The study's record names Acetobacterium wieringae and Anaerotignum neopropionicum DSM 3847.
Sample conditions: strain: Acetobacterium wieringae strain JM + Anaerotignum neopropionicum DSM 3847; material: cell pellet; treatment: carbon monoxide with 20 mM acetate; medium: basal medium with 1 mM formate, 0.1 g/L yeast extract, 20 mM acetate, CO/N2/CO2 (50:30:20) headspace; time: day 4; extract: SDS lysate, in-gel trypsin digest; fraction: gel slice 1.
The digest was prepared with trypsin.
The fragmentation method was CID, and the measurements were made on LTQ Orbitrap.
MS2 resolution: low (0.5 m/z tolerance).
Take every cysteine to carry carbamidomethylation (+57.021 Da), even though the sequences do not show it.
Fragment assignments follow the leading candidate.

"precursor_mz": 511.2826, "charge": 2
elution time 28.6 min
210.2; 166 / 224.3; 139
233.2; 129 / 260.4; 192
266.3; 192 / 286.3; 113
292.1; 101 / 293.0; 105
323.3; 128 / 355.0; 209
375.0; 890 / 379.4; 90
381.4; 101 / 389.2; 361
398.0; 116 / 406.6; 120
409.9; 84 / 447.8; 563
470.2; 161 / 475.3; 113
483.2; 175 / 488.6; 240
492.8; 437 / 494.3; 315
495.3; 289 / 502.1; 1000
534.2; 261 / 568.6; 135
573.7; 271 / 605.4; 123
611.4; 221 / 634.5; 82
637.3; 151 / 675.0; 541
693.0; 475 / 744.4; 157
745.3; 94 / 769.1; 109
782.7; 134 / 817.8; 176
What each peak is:
mz,ion
260.4,y(2)
389.2,y(3)
292.1,b(3)
534.2,b(5)
744.4,b(7)-H2O
502.1,precursor-H2O++
745.3,b(7)-H2O 13C
Peptide call: AGYELVELK
Match confidence: 0.98
Other contenders: n/a
Modifications: none | Formula: C47H76N10O15 | Mass error: +1.5 ppm | Explained intensity: 23% | Backbone bonds with an ion: 4 of 8 | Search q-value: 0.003 | Observed mass: 1020.551 Da | Residues whose order the peaks leave open: A1-Y3, E4-L5, L8-K9